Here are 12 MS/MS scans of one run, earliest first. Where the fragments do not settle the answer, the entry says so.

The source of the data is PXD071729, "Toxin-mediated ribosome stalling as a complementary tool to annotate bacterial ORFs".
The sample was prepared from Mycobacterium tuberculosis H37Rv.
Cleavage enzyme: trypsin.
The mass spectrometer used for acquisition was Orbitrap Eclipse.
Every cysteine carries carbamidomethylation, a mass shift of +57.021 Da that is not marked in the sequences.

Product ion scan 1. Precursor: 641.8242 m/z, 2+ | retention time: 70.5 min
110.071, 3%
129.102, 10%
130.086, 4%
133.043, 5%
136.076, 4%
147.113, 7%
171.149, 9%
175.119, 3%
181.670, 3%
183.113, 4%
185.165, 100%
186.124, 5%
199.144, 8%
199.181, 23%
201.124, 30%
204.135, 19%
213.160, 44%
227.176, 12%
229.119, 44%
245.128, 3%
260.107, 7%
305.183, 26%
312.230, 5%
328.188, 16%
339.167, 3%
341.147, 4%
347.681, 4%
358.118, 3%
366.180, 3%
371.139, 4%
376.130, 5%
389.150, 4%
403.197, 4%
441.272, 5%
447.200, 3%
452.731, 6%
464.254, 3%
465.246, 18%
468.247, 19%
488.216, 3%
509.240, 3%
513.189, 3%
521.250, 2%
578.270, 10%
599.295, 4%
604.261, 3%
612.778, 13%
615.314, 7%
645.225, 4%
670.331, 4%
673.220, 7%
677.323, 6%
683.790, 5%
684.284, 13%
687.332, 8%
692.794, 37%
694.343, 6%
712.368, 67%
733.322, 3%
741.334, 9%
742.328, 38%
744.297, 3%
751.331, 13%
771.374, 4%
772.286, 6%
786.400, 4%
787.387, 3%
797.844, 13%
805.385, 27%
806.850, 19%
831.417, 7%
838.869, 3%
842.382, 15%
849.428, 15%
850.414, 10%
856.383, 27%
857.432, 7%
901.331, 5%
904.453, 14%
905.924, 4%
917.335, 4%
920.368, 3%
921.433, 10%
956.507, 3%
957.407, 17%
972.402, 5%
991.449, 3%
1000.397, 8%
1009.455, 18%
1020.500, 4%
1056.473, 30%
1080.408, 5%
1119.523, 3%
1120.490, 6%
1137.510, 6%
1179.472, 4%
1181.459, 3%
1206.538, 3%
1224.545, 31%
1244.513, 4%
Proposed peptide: IIVDTYGGW[Dioxidation]AR 40%
What each peak is:
ion	m/z
y9	1056.473
a2	199.181
y8	957.407
y7	842.382
b2	227.176
y5	578.270
y6	741.334
b4	441.272
imm Y	136.076
y3-NH3	447.200
y1	175.119
y4	521.250

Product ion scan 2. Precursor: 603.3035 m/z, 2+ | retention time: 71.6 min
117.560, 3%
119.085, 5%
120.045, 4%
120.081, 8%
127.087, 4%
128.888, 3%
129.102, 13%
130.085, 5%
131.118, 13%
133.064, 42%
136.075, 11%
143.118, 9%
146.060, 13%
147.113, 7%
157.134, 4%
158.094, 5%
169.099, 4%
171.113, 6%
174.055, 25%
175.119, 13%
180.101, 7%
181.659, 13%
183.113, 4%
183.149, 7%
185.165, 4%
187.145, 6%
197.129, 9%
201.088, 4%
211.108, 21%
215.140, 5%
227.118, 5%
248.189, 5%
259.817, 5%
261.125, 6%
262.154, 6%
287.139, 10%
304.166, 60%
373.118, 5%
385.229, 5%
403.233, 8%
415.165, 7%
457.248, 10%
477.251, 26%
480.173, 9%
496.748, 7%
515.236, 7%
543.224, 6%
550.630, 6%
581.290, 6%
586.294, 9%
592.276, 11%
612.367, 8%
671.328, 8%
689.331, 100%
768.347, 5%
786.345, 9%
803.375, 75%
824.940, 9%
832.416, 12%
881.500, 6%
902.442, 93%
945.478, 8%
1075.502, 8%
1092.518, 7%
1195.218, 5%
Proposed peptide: LW[Trp->Kynurenin]VNPDCGLK 90%
What each peak is:
ion	m/z
y6	689.331
y8	902.442
y7	803.375
b2	304.166
y4	477.251
y1-H2O	129.102
y5	592.276
internal GL-CO	143.118
y7-NH3	786.345
y9-NH3	1075.502
y6-H2O	671.328
b3	403.233
y1	147.113
y9	1092.518
internal PDCGL	543.224
internal GL	171.113
internal PDC	373.118
b3-H2O	385.229
y1-NH3	130.085

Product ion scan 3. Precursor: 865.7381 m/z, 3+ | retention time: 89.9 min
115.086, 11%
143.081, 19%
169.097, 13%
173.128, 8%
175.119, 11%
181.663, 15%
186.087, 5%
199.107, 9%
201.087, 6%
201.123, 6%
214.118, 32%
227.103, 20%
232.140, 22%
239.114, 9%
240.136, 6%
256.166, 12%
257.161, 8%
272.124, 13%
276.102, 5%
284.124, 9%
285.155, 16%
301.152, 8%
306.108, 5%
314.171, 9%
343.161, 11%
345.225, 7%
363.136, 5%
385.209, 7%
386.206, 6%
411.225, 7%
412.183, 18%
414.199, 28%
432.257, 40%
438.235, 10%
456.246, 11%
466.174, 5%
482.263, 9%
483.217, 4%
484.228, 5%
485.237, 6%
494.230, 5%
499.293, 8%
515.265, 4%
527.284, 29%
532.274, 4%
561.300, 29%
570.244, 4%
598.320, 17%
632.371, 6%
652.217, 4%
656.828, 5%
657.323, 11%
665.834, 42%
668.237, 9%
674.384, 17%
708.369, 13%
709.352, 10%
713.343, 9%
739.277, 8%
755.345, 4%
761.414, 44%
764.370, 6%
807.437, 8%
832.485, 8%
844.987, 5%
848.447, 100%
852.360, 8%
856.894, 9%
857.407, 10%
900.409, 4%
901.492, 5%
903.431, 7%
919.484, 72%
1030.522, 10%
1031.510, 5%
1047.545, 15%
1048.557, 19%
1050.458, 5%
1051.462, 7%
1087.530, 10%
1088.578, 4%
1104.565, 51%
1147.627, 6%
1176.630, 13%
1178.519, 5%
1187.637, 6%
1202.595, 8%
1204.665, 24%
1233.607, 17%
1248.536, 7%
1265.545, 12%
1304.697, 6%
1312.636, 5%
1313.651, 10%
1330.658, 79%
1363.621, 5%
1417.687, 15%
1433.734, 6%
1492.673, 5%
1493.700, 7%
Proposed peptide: AAAAELADW[Trp->Kynurenin]M[Oxidation]QSPEGQASSLESIGR 90%
What each peak is:
ion	m/z
y8	848.447
y13	1330.658
y9	919.484
y11	1104.565
y7	761.414
y13 2+	665.834
y4	432.257
b3	214.118
b6	527.284
y5	561.300
b5	414.199
y2	232.140
internal PE	227.103
y10 13C	1048.557
b2	143.081
internal PEGQ	412.183
y12	1233.607
y6	674.384
b7	598.320
b4	285.155
y10	1047.545
y14	1417.687
internal AAE	272.124
b12	1265.545
a2	115.086
y13-NH3 2+	657.323
internal AAAE	343.161
y1	175.119
y14 2+	709.352
y10-NH3	1030.522
y11-NH3	1087.530
internal AEL	314.171
internal PEG	284.124
b8	713.343
internal PE-CO	199.107
a4	257.161
internal SL-CO	173.128
y3	345.225
internal AAEL	385.209
b9	903.431
a5	386.206
y15-H2O 2+	764.370
internal AE	201.087
internal SL	201.123
b11	1178.519
internal DW[Trp->Kynurenin]	306.108
y13-H2O 2+	656.828
y13-H2O	1312.636
b10	1050.458
internal M[Oxidation]Q	276.102
internal M[Oxidation]QS	363.136
internal W[Trp->Kynurenin]M[Oxidation]Q	466.174
internal GQ	186.087
internal PEGQA	483.217
y10-H2O 2+	515.265

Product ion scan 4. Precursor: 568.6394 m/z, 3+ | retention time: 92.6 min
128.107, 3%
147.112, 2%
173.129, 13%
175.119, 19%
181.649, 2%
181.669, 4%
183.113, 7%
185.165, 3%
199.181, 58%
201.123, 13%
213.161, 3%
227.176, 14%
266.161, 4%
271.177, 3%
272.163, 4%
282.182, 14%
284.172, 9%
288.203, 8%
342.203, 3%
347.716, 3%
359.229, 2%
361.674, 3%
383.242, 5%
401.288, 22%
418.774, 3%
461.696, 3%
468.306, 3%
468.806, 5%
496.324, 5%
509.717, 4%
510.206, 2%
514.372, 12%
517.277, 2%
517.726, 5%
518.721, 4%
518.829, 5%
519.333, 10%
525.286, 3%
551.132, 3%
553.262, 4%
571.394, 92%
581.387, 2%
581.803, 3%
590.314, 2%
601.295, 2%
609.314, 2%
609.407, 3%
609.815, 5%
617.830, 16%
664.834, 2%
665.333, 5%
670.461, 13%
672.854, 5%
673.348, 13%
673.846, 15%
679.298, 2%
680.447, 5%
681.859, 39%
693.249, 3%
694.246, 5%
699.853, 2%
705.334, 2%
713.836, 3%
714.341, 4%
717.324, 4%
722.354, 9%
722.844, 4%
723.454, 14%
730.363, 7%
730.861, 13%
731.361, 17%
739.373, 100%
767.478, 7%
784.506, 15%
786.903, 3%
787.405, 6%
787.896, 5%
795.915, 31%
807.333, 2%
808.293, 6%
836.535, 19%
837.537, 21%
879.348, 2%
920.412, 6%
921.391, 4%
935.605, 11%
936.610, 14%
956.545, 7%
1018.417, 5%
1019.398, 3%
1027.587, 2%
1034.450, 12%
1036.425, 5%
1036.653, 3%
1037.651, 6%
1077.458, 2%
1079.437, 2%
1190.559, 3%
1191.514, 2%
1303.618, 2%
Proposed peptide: LLDQGQAGDNVGLLLR with a sodium ion in place of a proton (+21.982 Da) (unlocalised) 90%
What each peak is:
ion	m/z
y14 2+	739.373
y5	571.394
a2	199.181
y13 2+	681.859
y15 2+	795.915
y3	401.288
y1	175.119
y14-NH3 2+ 13C	731.361
y12 2+	617.830
y7	784.506
y13-NH3 2+ 13C	673.846
b2	227.176
y6	670.461
y14-NH3 2+	730.861
y13-NH3 2+	673.348
b10	1034.450
y4	514.372
y2	288.203
y7-NH3	767.478
y14-H2O 2+	730.363
b9	920.412
y15-NH3 2+	787.405
y13-H2O 2+	672.854
y10 2+	525.286
b3	342.203
y2-NH3	271.177
y15-H2O 2+	786.903
b13	1303.618
y12-NH3 2+	609.314

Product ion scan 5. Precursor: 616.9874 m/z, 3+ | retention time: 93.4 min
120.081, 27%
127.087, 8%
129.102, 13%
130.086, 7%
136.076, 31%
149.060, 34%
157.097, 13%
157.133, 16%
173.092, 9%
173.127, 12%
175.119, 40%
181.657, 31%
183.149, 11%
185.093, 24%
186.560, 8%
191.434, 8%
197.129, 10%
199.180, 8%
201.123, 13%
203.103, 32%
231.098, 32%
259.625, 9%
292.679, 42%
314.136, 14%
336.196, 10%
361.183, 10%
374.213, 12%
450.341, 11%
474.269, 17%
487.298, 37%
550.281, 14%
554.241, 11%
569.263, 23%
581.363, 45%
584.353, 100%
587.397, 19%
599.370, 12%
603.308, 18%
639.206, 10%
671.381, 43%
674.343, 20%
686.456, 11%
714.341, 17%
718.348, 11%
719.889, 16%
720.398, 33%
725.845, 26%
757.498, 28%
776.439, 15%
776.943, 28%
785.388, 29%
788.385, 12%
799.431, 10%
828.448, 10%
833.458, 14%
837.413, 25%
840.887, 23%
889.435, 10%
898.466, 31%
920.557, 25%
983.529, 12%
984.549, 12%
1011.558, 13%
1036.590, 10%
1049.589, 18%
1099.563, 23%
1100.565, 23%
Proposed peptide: RIEEADALLYAEIADR with an M+1 precursor 99%
What each peak is:
ion	m/z
y1	175.119
b8	898.466
imm Y	136.076
b7	785.388
y7	837.413
y6	674.343
y5	603.308
y4	474.269
b6	714.341
b9	1011.558
y3	361.183
b2-NH3 2+	127.087

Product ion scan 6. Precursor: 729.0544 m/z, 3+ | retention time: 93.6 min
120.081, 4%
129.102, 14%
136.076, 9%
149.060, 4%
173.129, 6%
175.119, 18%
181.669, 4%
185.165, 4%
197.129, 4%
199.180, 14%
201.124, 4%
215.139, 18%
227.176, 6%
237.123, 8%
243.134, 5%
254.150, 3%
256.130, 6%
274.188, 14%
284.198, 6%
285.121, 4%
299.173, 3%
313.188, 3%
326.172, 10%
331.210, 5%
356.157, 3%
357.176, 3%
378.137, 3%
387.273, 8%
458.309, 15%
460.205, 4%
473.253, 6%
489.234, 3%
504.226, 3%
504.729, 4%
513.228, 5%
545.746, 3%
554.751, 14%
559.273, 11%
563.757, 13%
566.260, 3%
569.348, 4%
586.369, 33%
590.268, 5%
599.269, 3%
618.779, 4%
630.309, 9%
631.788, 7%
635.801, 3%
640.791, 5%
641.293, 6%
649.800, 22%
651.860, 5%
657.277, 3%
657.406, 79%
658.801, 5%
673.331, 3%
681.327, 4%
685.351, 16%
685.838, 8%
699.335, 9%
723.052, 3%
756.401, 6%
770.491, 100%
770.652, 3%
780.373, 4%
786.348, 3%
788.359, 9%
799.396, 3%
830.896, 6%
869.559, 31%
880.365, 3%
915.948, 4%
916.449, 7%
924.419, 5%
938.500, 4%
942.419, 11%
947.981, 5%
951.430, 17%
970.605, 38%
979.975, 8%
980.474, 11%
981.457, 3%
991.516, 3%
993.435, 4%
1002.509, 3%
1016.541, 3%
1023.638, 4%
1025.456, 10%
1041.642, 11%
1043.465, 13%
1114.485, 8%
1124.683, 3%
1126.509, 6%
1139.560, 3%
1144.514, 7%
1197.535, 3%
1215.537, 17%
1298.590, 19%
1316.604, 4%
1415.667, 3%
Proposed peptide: KTDDVAGD[Dehydrated]GTTTATVLAQALVR 50%; else KTDDVAGDGT[Dehydrated]TTATVLAQALVR 30%
What each peak is under the best match:
ion	m/z
y7	770.491
y6	657.406
y9	970.605
y5	586.369
y8	869.559
b14-H2O 2+	649.800
b14-H2O	1298.590
y1	175.119
y4	458.309
y2	274.188
b11	1043.465
b12-H2O 2+	563.757
b5	559.273
y10	1041.642
b10	942.419
b11-H2O	1025.456
b6	630.309
b15-H2O 2+	699.335
y3	387.273
b12	1144.514
internal TV-CO	173.129
internal VLA	284.198
b12-H2O	1126.509
b20-NH3 2+	947.981
b14 2+	658.801
b11-H2O 2+	513.228
y10-H2O	1023.638
b14	1316.604
b4	460.205
internal TV	201.124
b13-H2O	1197.535
b13-H2O 2+	599.269
y11-H2O	1124.683
internal LAQ	313.188
b15	1415.667
precursor-H2O 3+	723.052

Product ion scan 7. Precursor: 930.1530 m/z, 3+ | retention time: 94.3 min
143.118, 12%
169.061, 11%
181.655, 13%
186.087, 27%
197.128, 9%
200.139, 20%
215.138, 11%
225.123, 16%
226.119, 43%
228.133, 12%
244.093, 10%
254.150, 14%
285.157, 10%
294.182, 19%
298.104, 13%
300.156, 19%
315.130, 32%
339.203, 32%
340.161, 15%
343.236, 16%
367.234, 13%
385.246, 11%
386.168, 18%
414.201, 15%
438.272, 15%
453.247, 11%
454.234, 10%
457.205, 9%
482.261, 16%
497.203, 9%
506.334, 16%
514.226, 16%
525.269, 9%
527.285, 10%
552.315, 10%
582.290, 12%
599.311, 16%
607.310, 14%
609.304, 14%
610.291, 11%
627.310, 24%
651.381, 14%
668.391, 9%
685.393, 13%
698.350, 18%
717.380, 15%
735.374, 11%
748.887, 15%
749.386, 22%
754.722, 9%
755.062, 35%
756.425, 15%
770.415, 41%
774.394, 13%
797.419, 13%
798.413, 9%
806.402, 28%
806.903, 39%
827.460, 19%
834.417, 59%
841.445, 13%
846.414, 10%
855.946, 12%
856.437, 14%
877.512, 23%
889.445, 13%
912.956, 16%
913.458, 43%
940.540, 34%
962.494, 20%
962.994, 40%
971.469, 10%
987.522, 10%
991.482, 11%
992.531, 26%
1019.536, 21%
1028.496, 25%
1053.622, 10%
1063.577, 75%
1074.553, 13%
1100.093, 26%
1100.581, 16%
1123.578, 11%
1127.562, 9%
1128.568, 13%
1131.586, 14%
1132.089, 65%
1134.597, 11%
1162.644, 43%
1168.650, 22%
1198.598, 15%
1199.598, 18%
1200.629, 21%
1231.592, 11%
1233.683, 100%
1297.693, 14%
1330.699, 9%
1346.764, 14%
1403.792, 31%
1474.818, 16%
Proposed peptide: ELGLNPQIVNVN[Deamidated]GGAIAVGHPLGM[Oxidation]SGTR 85%
What each peak is:
ion	m/z
y8	834.417
y8-CH4SO	770.415
y20 2+ 13C	962.994
y17 2+ 13C	806.903
y17 2+	806.402
y10	1028.496
y16 2+ 13C	749.386
y20 2+	962.494
b3	300.156
y12 13C	1199.598
y19 2+	912.956
b2-H2O	225.123
y16 2+	748.887
y12	1198.598
y23 2+	1131.586
b6-NH3	607.310
y11 13C	1128.568
y22-NH3 2+	1074.553
y18 2+	855.946
b7-NH3	735.374
y12-CH4SO	1134.597
a2	215.138
y9	971.469
b5	527.285
y11	1127.562

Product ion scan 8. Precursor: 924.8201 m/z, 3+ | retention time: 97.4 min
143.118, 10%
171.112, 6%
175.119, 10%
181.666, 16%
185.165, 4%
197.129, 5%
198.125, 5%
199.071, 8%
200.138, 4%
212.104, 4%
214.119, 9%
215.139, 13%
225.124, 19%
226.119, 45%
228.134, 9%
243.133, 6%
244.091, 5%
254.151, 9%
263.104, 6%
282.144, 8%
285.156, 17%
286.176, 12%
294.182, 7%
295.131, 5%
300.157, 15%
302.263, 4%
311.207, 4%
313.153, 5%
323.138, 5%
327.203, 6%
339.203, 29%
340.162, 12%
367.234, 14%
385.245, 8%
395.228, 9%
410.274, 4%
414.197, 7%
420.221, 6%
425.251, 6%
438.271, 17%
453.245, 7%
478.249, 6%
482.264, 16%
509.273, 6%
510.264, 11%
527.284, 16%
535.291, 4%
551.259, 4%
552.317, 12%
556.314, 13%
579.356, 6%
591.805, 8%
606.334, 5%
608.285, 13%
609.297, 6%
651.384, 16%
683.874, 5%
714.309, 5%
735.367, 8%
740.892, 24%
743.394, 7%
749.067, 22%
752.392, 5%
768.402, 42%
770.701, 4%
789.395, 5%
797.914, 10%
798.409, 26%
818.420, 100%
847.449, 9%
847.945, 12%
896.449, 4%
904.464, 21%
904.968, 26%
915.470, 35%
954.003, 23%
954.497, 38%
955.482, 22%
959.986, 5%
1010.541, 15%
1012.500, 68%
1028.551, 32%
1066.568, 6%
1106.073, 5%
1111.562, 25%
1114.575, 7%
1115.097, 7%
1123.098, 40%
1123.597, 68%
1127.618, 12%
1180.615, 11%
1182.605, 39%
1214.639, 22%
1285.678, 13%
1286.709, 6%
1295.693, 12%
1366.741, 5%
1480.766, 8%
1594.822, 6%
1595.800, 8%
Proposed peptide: ELGLNPQIVNVN[Deamidated]GGAIAVGHPLGMSGTR 50%; else ELGLNPQ[Deamidated]IVNVNGGAIAVGHPLGMSGTR 30%; else ELGLNPQIVN[Deamidated]VNGGAIAVGHPLGMSGTR 10%
What each peak is under the best match:
ion	m/z
y8	818.420
y23 2+	1123.597
y10	1012.500
internal PQ	226.119
y12	1182.605
y20 2+	954.497
internal PQI	339.203
y17 2+	798.409
y19 2+	904.968
y11	1111.562
y16 2+	740.892
y9	955.482
b2-H2O	225.124
internal PQIV	438.271
internal GLN	285.156
internal PQIVNV	651.384
b5	527.284
b3	300.157
y6	608.285
a2	215.139
internal PQIVN	552.317
y18 2+	847.945
internal NPQ	340.162
y13	1295.693
b5-NH3	510.264
y24 2+	1180.615
y1	175.119
internal LG-CO	143.118
internal LN	228.134
internal VN	214.119
b4-H2O	395.228
b3-H2O	282.144
y16	1480.766
y17	1595.800
b7-NH3	735.367
y12 2+	591.805
y23-NH3 2+	1115.097
y23-H2O 2+	1114.575
internal LNPQ	453.245
y4	420.221
b2	243.133
y9 2+	478.249
internal LG	171.112
y22-NH3 2+	1066.568
b5-H2O	509.273
internal IVN	327.203
y14	1366.741
y14 2+	683.874
y17-H2O 2+	789.395
b6-H2O	606.334
internal PQ-CO	198.125
b7	752.392
y19-NH3 2+	896.449
y5	551.259
internal LN-CO	200.138
internal NP	212.104

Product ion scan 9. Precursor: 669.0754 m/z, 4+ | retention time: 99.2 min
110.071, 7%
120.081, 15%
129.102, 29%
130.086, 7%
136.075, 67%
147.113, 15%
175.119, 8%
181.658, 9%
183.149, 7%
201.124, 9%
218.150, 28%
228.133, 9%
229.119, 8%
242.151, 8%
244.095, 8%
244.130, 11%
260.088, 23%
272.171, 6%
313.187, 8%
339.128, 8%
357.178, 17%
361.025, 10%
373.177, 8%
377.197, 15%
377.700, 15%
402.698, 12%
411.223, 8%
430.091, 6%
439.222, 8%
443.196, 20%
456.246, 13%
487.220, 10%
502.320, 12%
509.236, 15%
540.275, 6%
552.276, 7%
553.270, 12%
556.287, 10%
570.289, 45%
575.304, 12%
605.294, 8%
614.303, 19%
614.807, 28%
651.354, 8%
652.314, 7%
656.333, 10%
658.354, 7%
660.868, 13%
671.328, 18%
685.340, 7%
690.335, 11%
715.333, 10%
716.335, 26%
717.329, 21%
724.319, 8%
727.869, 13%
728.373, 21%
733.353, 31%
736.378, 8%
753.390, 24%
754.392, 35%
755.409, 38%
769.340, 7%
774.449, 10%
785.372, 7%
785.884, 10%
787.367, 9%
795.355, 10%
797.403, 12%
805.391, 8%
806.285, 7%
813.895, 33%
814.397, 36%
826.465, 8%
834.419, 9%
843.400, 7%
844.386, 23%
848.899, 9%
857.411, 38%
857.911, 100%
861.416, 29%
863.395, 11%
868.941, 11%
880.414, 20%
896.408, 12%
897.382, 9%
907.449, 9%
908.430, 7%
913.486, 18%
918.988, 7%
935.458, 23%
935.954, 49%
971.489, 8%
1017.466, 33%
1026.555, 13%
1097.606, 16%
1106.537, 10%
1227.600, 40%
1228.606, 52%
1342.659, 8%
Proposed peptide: QDLVNYAGVSGDLNPIHW[Trp->Kynurenin]DDEIAK 90%
What each peak is:
ion	m/z
imm Y	136.075
y10 13C	1228.606
y17 2+ 13C	935.954
b5	570.289
y10	1227.600
y15 2+	857.411
y14 2+ 13C	814.397
y8	1017.466
y14 2+	813.895
b6	733.353
y1-H2O	129.102
b8	861.416
y10 2+ 13C	614.807
y2	218.150
b6-NH3	716.335
internal SGD	260.088
b8-NH3	844.386
y17 2+	935.458
y12 2+ 13C	728.373
y7	880.414
y10 2+	614.303
y11 2+	671.328
b3	357.178
y1	147.113
y8 2+	509.236
b4	456.246
y12 2+	727.869
y5	575.304
b5-NH3	553.270
y6	690.335
internal GVS	244.130
b6-H2O	715.333
b7-NH3	787.367
y15-NH3 2+	848.899
y2-NH3	201.124
internal LN	228.133
internal DL	229.119
b2	244.095
y10-H2O 2+	605.294
b4-NH3	439.222
y14-NH3 2+	805.391
b5-H2O	552.276
b8-H2O	843.400
y13 2+	785.372
y1-NH3	130.086
imm H	110.071

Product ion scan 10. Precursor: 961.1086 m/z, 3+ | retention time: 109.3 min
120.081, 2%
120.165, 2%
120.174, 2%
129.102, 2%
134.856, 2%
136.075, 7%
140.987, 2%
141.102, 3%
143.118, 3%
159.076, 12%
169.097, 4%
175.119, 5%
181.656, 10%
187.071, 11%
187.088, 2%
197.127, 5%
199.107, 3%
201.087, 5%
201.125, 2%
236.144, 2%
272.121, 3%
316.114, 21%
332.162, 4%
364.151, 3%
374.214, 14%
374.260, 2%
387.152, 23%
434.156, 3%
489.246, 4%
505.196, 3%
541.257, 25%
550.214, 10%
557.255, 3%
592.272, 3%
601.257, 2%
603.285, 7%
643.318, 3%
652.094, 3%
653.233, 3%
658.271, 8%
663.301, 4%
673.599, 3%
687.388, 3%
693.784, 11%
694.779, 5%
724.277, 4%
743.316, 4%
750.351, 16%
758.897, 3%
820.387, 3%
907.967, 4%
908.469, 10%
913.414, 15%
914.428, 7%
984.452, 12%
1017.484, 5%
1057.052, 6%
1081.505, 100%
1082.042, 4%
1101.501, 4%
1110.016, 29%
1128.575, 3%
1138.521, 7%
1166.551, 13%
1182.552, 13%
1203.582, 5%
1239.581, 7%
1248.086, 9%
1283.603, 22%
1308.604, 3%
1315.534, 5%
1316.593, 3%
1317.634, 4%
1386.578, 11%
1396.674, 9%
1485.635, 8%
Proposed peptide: DAEAYLGEDITDAVITTPAYFNDAQR + a sodium ion in place of a proton (+21.982 Da) (site open) 90%
What each peak is:
ion	m/z
y9	1081.505
y20 2+	1110.016
y9 2+	541.257
b4	387.152
y11	1283.603
b3	316.114
y6	750.351
y7	913.414
y3	374.214
y21 2+	1166.551
y10	1182.552
y8	984.452
a2	159.076
b13	1386.578
b2	187.071
b5	550.214
y22 2+	1248.086
y12	1396.674
b14	1485.635
y5	603.285
imm Y	136.075
y22-NH3 2+	1239.581
internal AE	201.087
y1	175.119
b12	1315.534
internal PA	169.097
y4	489.246
b6	663.301
y20-NH3 2+	1101.501
internal PAY	332.162
internal PA-CO	141.102
internal EAY	364.151
internal TP	199.107
imm F	120.081

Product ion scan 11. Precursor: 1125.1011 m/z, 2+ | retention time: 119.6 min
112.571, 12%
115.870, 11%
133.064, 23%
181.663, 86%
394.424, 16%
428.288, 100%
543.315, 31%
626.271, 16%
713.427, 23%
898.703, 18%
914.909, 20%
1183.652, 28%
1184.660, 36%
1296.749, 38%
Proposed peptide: LQDGPDVDLIEELVAVDPAIK 90%
What each peak is:
ion	m/z
y4	428.288
y12	1296.749
y11 13C	1184.660
y5	543.315
y11	1183.652
y7	713.427
b6	626.271

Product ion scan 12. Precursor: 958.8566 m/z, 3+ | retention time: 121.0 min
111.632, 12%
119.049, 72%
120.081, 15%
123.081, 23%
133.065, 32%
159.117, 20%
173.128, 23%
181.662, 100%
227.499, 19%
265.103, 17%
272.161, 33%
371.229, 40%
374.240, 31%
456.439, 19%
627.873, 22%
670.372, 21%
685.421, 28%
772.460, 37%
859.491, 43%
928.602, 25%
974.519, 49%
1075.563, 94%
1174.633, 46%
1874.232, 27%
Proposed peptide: TVAVVGAGGIGFDVTELLVTDSSPTLNLK with an M+1 precursor 90%
What each peak is:
ion	m/z
y10	1075.563
y9	974.519
y11	1174.633
y8	859.491
b4	371.229
y7	772.460
b3	272.161
y3	374.240
y6	685.421
a2	173.128
imm F	120.081